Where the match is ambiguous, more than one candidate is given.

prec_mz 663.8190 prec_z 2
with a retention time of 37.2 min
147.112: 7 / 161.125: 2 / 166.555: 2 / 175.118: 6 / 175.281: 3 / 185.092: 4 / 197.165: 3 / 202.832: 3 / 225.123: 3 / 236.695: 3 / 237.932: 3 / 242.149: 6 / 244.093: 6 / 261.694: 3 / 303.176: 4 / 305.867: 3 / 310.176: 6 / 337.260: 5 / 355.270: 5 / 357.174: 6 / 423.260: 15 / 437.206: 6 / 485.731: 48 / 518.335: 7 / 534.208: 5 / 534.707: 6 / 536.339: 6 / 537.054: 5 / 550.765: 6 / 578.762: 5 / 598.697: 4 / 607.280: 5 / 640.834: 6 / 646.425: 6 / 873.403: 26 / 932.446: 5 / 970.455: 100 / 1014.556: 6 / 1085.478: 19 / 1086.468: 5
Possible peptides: {"IQDPPESQEQR": "almost certain"}
Modifications: none; Chemical formula: C54H87N17O22; Explained intensity: 63%; Cleavages seen: 6 of 10; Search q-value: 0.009; Measured neutral mass: 1325.623 Da
Identified fragments: 970.455 y8, 485.731 y8++, 873.403 y7, 1085.478 y9, 244.093 internal QD, 242.149 b2, 357.174 b3, 175.118 y1, 437.206 y7++, 607.280 y10++, 303.176 y2, 225.123 b2-NH3

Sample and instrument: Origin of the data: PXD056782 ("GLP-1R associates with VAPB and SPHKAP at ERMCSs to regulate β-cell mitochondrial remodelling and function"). Source organism: Rattus norvegicus. The protease used was trypsin. Measured on Q Exactive (HCD).